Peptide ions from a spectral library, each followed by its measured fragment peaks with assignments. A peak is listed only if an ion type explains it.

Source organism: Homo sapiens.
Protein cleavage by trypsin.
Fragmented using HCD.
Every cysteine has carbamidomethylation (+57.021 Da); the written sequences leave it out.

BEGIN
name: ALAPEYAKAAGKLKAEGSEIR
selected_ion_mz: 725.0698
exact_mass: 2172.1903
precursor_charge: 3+
         m/z         Int.   Annotation
     102.055           12       imm. E
     136.076           26       imm. Y
     157.133           52        a(2)+
     175.119           14        y(1)+
     185.128           74        b(2)+
     256.165           11        b(3)+
     288.203           21        y(2)+
     298.139            9 internal-APE
     445.236            9       y(8)++
     461.203            6 internal-APEY
     561.298           13        y(5)+
     640.017          100     y(18)+++
     663.696           26     y(19)+++
     665.383           16      y(13)++
     690.341           10        y(6)+
     729.418           14      y(14)++
     761.376           31        y(7)+
     764.940           20      y(15)++
     846.476           18      y(16)++
     889.466           11        y(8)+
     901.979            5  y(17)-H2O++
     910.993           12      y(17)++
     915.496           29        b(9)+
     959.518           51      y(18)++
     995.037           16      y(19)++
     995.539           22  y(19)++ 13C
    1002.546            9        y(9)+
END
Confidence in the match: 99%

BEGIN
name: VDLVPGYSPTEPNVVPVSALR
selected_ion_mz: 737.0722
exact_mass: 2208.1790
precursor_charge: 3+
         m/z         Int.   Annotation
     155.081            7  internal-PG
     157.097            5 internal-SP-CO
     157.134            3 internal-AL-CO
     158.093            2    y(1)-NH3+
     167.081            3 internal-SP-H2O
     169.134            7 internal-VP-CO
     171.113            2 internal-PT-CO
     175.119           18        y(1)+
     181.098            4 internal-PT-H2O
     185.093            4  internal-SP
     185.129            4  internal-AL
     185.165            9 internal-LV-CO
     187.108            3        a(2)+
     197.129            7  internal-VP
     199.108            3  internal-PT
     201.124            8 internal-DL-CO
     212.103           16  internal-PN
     213.159            3  internal-LV
     215.102           15        b(2)+
     229.118            5  internal-DL
     288.203            3        y(2)+
     300.193            5        a(3)+
     310.140            4 internal-PTE-H2O
     311.172           14 internal-PNV
     318.146            8 internal-PGY
     321.701            5       y(6)++
     328.151            4 internal-PTE
     328.187           51        b(3)+
     405.179           10 internal-PGYS
     410.239            5 internal-PNVV
     415.185            3 internal-SPTE
     427.256            7        b(4)+
     446.275            9        y(4)+
     545.343            5        y(5)+
     625.368            4    y(6)-NH3+
     638.315            3 internal-PTEPNV
     642.394          100        y(6)+
     741.463           22        y(7)+
     744.391            5        b(7)+
     840.536            5        y(8)+
     891.970            5      y(17)++
     954.586            5        y(9)+
    1046.564           17  y(20)-H2O++
    1051.628           32       y(10)+
    1180.662            4       y(11)+
    1378.764            9       y(13)+
END
Confidence in the match: 90%

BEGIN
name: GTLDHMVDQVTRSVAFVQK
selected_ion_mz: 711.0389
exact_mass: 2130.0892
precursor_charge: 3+
         m/z         Int.   Annotation
     101.071           38       imm. Q
     104.053            8       imm. M
     110.072           68       imm. H
     120.081           98       imm. F
     129.102          100    y(1)-H2O+
     130.086           67    y(1)-NH3+
     131.081            7        a(2)+
     141.066            6    b(2)-H2O+
     147.113           91        y(1)+
     159.076           20        b(2)+
     173.129           28 internal-VT-CO
     187.108            7  internal-SV
     187.144            7 internal-TL-CO
     197.128            6 internal-TL-H2O
     201.124            7  internal-VT
     215.139           19  internal-TL
     228.135           20  internal-QV
     229.119            7  internal-LD
     244.166            7        a(3)+
     253.093           15  internal-DH
     254.151           20    b(3)-H2O+
     257.162           31    y(2)-H2O+
     258.144           59    y(2)-NH3+
     275.171           28        y(2)+
     374.240            7        y(3)+
     496.251           17        a(5)+
     506.234            7    b(5)-H2O+
     524.249           19        b(5)+
     540.250            7  b(10)-NH3++
     620.655            7     y(16)+++
     631.866           28      y(11)++
     655.292           16        b(6)+
     658.350           23     y(17)+++
     705.034           37 precursor-H2O+++
     705.363           61 precursor-NH3+++
     720.851           22      b(13)++
     738.912           26      y(13)++
     754.354           13        b(7)+
     761.370           15  b(14)-H2O++
     761.874           16  b(14)-NH3++
     770.382           21      b(14)++
     796.900           26  b(15)-H2O++
     804.427           26      y(14)++
     805.904           94      b(15)++
     869.382           20        b(8)+
     870.931           16  b(16)-NH3++
     872.964           25      y(15)++
     873.459           35  y(15)++ 13C
     879.435           46      b(16)++
     879.937           67  b(16)++ 13C
     928.970           22      b(17)++
     929.471           31  b(17)++ 13C
     984.481            6  b(18)-NH3++
     992.995            7      b(18)++
     993.498           14  b(18)++ 13C
     997.437           13        b(9)+
END
Confidence in the match: 99%